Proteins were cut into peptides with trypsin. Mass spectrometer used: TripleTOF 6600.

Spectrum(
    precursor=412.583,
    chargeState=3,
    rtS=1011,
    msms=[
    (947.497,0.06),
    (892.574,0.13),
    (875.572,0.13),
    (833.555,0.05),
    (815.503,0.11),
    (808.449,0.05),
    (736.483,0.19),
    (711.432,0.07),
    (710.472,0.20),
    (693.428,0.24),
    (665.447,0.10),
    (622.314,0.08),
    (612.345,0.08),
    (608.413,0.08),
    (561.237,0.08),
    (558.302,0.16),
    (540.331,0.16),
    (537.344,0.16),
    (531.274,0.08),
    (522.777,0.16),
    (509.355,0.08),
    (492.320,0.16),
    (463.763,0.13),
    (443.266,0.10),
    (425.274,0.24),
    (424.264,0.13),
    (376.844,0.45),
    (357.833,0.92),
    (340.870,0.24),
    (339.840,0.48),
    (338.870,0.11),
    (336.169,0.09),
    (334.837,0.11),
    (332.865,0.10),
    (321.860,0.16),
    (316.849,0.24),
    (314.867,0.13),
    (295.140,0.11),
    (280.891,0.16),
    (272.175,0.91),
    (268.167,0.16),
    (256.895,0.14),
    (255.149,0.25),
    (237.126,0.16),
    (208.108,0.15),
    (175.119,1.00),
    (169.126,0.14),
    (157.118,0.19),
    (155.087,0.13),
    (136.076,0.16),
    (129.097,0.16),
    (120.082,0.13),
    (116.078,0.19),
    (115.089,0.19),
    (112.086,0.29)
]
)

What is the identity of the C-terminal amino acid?
R = arginine.

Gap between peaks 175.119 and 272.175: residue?
Here the gap is 97.056, a match for proline (P) with its residue mass of 97.053.

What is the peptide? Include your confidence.
  RPVAIVGRDPR - confident

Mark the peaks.
immonium R-NH3 at 112.086 | y1 at 175.119 | y2-NH3 at 255.149 | y2 at 272.175 | b4 at 424.264 | b8(2+) at 425.274 | a5 at 509.355 | b5 at 537.344 | a7 at 665.447 | b7 at 693.428